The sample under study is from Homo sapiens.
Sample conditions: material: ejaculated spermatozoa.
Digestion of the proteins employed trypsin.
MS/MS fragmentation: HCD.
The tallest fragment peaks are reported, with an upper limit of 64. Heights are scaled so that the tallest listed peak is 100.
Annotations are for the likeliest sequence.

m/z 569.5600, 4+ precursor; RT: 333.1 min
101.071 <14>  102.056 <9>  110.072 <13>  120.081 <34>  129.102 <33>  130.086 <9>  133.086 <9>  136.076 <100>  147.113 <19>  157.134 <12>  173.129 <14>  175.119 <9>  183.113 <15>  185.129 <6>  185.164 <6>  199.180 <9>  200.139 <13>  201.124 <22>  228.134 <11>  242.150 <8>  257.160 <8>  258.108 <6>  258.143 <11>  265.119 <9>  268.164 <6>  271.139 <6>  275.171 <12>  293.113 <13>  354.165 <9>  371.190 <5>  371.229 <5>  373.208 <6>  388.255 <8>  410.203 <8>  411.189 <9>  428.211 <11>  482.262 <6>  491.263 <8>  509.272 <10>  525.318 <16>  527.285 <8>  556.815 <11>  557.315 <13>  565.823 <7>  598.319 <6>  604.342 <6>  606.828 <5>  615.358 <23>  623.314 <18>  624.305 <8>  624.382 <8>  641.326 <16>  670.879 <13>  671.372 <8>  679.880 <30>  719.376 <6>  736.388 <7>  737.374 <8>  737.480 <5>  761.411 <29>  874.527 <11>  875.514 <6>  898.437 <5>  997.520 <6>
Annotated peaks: 147.11 (y1 +K); 275.17 (y2 +Q); 388.26 (y3 +L); 525.32 (y4 +H); 624.38 (y5 +V); 874.53 (y7 +HL); 565.82 (y9 2+ +QQ); 615.36 (y10 2+ +V); 679.88 (y11 2+ +E); 761.41 (y12 2+ +Y); 258.11 (b2 +QE); 371.19 (b3 +L); 428.21 (b4 +G); 527.29 (b5 +V); 641.33 (b6 +N); 129.10 (y1-H2O); 130.09 (y1-NH3); 257.16 (y2-H2O); 258.14 (y2-NH3); 371.23 (y3-NH3); 557.32 (y9-NH3 2+); 670.88 (y11-H2O 2+); 671.37 (y11-NH3 2+); 354.17 (b3-NH3); 410.20 (b4-H2O); 411.19 (b4-NH3); 509.27 (b5-H2O); 623.31 (b6-H2O); 101.07 (a1); 200.14 (int NL-CO); 228.13 (int NL); 242.15 (int LQ); 265.12 (int YE-CO); 271.14 (int GVN); 293.11 (int YE); 102.06 (immonium E); 110.07 (immonium H); 136.08 (immonium Y)
Best candidate: QELGVNLYEVQQHLVHLQK (confident)
Monoisotopic mass: 2274.2121 Da; Error: -0.5 ppm; Share of listed intensity explained: 70%; Cleavages seen: 15 of 18; From protein: Coiled-coil domain-containing protein 40 (CCDC40, Q4G0X9); Location: 325-343; Organism: Homo sapiens